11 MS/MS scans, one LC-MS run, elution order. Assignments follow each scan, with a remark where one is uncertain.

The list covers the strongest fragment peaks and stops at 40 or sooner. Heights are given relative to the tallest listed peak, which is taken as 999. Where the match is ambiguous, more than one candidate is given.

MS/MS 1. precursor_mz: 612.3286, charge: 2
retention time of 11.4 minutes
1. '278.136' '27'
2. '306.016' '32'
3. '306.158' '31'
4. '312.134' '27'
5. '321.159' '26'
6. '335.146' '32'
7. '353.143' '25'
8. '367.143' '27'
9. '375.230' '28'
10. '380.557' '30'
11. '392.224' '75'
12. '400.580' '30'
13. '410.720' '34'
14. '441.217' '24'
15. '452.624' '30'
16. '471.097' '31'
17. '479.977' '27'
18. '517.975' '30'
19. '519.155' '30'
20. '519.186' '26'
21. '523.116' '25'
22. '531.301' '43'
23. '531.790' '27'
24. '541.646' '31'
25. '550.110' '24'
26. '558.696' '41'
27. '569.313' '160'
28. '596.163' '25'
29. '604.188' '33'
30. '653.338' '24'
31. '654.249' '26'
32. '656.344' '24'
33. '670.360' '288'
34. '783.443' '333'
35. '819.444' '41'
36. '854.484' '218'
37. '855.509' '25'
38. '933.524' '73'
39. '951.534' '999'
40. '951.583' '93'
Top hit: SGQPALTGHVTR
Estimated probability: 0.99
Matched intensity: 72%; Cleavages seen: 6 of 11; Neutral mass: 1222.643 Da; Stretches of unproven order: S1-Q3, G8-H9, V10-R12
Interpreted peaks: y3 (375.230), y5 (569.313), y6 (670.360), y7 (783.443), y7++ (392.224), y8 (854.484), y9 (951.534), y6-NH3 (653.338), y9-H2O (933.524), y10-H2O++ (531.301), y10-NH3++ (531.790), b4-NH3 (353.143)

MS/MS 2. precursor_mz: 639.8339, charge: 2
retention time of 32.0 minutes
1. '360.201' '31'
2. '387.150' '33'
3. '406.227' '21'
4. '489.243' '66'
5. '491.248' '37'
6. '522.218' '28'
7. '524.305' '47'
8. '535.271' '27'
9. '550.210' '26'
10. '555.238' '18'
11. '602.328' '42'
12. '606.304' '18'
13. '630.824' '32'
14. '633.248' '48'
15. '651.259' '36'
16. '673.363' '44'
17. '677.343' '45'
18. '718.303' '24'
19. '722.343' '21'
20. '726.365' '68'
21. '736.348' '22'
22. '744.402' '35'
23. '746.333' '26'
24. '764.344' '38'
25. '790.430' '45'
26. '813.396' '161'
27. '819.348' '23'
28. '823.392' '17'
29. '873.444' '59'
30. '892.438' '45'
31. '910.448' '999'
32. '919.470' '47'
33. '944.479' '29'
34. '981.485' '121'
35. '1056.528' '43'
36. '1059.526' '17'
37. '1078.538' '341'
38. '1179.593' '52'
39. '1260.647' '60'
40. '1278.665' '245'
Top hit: VTPAPSSDYTLK
Estimated probability: 0.99
Matched intensity: 64%; Cleavages seen: 7 of 11; Neutral mass: 1277.653 Da; Stretches of unproven order: S7-D8, Y9-K12
Interpreted peaks: y4 (524.305), y6 (726.365), y7 (813.396), y8 (910.448), y9 (981.485), y9++ (491.248), y10 (1078.538), y11 (1179.593), y8-H2O (892.438), parent-H2O++ (630.824), int PSSD (387.150), int PSSDY (550.210), int PAPSSD (555.238), int PSSDYT (651.259)

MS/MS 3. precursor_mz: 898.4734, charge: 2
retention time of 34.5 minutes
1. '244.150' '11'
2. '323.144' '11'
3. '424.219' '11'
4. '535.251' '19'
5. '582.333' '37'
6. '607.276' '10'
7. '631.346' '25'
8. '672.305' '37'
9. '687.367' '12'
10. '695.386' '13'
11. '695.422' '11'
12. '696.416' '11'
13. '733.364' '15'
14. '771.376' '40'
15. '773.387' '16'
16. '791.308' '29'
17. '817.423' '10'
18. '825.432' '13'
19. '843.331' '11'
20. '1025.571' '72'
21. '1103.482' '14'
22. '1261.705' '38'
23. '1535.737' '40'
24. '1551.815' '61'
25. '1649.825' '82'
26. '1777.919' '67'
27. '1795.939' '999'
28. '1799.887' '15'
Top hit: SGVYQHVSGSVLGGHAIK
Estimated probability: 0.90
Matched intensity: 82%; Cleavages seen: 8 of 17; Neutral mass: 1794.932 Da; Stretches of unproven order: S1-Y4, S8-V11, G13-H15, A16-I17
Interpreted peaks: y6 (582.333), y7 (695.422), y11 (1025.571), y13 (1261.705), y13++ (631.346), y14++ (695.386), b5 (535.251), b6 (672.305), b7 (771.376), b15++ (733.364), b17 (1649.825), b17++ (825.432), parent (1795.939), int GGHA (323.144)

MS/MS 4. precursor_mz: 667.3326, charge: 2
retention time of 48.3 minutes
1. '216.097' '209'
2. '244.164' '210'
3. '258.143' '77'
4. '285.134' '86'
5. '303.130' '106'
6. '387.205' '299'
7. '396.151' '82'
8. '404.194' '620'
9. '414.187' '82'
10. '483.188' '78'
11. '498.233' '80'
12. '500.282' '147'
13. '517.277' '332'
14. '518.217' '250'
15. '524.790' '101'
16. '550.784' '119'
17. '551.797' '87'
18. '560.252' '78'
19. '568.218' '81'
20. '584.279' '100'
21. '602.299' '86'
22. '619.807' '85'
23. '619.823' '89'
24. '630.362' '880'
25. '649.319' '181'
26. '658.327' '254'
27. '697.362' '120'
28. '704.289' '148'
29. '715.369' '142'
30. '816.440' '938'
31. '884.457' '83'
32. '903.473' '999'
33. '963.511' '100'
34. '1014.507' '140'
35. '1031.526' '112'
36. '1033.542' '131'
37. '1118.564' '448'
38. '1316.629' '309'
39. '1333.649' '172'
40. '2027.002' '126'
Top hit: TNSQSWLLC(cam)PK
Estimated probability: 0.99
Matched intensity: 73%; Cleavages seen: 8 of 10; Neutral mass: 1332.651 Da; Stretches of unproven order: T1-N2, P10-K11
Interpreted peaks: y2 (244.164), y3 (404.194), y4 (517.277), y5 (630.362), y6 (816.440), y7 (903.473), y8 (1031.526), y9 (1118.564), b2 (216.097), b3 (303.130), b5 (518.217), b6 (704.289), y8-NH3 (1014.507), y9-H2O++ (550.784), parent-H2O++ (658.327), parent (1333.649), int LLC(cam) (387.205), int SWLL (500.282)

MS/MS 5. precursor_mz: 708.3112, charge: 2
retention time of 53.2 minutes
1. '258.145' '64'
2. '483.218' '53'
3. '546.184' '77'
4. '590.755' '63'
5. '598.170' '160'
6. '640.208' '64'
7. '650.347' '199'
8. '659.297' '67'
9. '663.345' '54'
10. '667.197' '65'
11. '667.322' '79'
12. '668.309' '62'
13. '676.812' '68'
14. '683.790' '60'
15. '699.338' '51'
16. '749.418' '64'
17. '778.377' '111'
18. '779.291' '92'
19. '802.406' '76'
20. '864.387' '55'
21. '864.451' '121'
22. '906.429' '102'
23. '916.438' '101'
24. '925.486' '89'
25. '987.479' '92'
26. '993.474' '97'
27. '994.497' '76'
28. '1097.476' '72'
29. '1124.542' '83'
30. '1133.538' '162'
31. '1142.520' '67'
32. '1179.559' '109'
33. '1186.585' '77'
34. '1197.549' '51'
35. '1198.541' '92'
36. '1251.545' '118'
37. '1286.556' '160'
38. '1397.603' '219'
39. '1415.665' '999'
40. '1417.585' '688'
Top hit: SMGM(ox)EDVFDLQK
Estimated probability: 0.80
Alternative assignments: SM(ox)GMEDVFDLQK [0.10]
Neutral mass: 1414.608 Da
Interpreted peaks, taking the likeliest candidate: y5 (650.347), y6 (749.418), y7 (864.451), y8 (993.474), y10 (1197.549), b6 (667.197), y2-NH3 (258.145), y10-CH4SO (1133.538), y10-NH3++ (590.755)

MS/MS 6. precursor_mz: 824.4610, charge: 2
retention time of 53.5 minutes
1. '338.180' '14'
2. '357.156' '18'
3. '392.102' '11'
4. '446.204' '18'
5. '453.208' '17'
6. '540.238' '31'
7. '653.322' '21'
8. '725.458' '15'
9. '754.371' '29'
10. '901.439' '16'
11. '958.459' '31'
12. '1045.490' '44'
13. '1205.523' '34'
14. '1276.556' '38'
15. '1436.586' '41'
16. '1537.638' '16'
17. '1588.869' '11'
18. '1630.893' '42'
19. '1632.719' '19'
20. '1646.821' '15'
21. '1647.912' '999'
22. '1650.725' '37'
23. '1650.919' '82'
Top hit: RPGAEISPDLLQPVR
Estimated probability: 0.60
Alternative assignments: something else [0.40]
Neutral mass: 1646.907 Da
Interpreted peaks: y6 (725.458), parent (1647.912)

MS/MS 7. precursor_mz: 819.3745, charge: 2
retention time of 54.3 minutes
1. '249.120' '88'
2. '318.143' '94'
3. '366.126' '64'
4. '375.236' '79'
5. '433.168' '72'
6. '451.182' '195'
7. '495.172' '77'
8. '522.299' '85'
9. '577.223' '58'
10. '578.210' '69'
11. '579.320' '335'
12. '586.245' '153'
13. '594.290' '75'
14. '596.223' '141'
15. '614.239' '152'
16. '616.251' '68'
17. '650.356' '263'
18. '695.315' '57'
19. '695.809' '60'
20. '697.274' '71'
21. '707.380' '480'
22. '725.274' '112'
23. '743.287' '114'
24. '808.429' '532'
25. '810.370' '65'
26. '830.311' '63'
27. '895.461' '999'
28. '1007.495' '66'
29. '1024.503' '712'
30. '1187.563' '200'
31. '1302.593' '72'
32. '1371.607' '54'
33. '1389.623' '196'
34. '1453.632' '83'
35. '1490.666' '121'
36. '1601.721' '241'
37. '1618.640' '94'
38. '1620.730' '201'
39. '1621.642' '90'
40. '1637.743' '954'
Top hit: FTSDYESTGAGFSIR
Estimated probability: 0.99
Matched intensity: 84%; Cleavages seen: 12 of 14; Neutral mass: 1636.734 Da; Stretches of unproven order: S13-R15
Interpreted peaks: y3 (375.236), y4 (522.299), y5 (579.320), y6 (650.356), y7 (707.380), y8 (808.429), y9 (895.461), y10 (1024.503), y11 (1187.563), y11++ (594.290), y12 (1302.593), y13 (1389.623), y13++ (695.315), y14 (1490.666), b2 (249.120), b4 (451.182), b5 (614.239), b6 (743.287), b7 (830.311), y13-H2O (1371.607), b3-H2O (318.143), b4-H2O (433.168), b6-H2O (725.274), a5 (586.245), parent-H2O++ (810.370), parent (1637.743), int SDY (366.126), int SDYE (495.172)

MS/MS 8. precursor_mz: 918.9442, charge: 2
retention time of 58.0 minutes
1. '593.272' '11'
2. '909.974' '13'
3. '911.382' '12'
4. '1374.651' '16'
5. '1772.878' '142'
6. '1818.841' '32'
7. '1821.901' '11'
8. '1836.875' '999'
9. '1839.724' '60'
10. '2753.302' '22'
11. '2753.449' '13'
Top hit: RVSIDDELM(ox)AVEVC(cam)GK
Estimated probability: 0.60
Alternative assignments: something else [0.40]
Neutral mass: 1835.874 Da
Interpreted peaks: b12 (1374.651), parent (1836.875)

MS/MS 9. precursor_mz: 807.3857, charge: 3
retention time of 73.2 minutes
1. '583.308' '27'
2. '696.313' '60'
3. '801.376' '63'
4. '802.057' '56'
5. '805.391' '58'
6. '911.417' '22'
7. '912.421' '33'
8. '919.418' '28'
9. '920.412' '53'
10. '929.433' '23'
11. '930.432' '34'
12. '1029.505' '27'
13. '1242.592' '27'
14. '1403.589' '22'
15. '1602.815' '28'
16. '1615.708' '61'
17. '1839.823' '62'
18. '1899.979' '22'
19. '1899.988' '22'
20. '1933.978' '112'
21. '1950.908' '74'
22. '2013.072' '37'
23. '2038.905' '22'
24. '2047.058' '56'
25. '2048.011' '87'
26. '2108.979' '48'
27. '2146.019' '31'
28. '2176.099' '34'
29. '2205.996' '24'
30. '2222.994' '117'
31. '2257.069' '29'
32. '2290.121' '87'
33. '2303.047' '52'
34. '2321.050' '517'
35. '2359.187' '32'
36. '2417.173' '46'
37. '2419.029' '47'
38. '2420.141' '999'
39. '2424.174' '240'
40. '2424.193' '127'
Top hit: VPDSAIC(cam)GKTPDC(cam)TLYNFFSK
Estimated probability: 0.90
Matched intensity: 56%; Cleavages seen: 6 of 20; Neutral mass: 2419.135 Da; Stretches of unproven order: P2-D3, S4-A5, C7-T10, P11-L15, Y16-K21
Interpreted peaks: y6 (805.391), y11++ (696.313), y15++ (919.418), y16 (1950.908), y18 (2108.979), y20 (2321.050), b6 (583.308), b10 (1029.505), y19-H2O (2205.996), y20-H2O (2303.047), parent-H2O+++ (801.376), parent (2420.141)

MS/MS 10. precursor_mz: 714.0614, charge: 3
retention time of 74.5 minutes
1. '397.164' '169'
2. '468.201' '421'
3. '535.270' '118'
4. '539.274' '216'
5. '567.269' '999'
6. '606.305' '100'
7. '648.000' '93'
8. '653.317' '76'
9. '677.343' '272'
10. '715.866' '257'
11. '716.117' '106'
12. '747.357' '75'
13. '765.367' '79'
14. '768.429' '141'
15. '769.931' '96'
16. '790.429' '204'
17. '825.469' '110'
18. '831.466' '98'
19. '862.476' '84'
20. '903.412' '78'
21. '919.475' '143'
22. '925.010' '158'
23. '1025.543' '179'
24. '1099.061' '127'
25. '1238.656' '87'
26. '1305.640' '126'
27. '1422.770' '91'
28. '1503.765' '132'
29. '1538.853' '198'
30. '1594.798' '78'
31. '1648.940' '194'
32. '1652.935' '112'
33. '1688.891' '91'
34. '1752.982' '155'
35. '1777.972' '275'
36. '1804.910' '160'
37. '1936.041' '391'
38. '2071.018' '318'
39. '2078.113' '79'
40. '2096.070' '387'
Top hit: GTGTATLSVLTLYYARPVEK
Estimated probability: 0.60
Alternative assignments: something else [0.40]
Neutral mass: 2139.162 Da
Interpreted peaks: y7 (862.476), y8 (1025.543), y13 (1538.853), y13++ (769.931), y15 (1752.982)

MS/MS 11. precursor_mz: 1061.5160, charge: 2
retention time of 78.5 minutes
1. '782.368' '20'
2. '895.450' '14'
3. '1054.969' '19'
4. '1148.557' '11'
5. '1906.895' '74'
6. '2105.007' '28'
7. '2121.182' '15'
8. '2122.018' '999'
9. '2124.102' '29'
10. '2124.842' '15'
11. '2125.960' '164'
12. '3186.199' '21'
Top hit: SKPWVDNFPVYDDVLDGR
Estimated probability: 0.60
Alternative assignments: something else [0.40]
Neutral mass: 2121.017 Da
Interpreted peaks: y10 (1148.557), y16 (1906.895), b13++ (782.368), parent (2122.018)

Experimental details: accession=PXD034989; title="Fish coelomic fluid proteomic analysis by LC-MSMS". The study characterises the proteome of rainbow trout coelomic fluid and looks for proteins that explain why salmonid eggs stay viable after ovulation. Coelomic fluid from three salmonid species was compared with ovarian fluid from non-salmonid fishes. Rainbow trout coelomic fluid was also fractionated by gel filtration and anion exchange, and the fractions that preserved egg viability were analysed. Digestion: trypsin. Acquisition instrument: timsTOF Pro.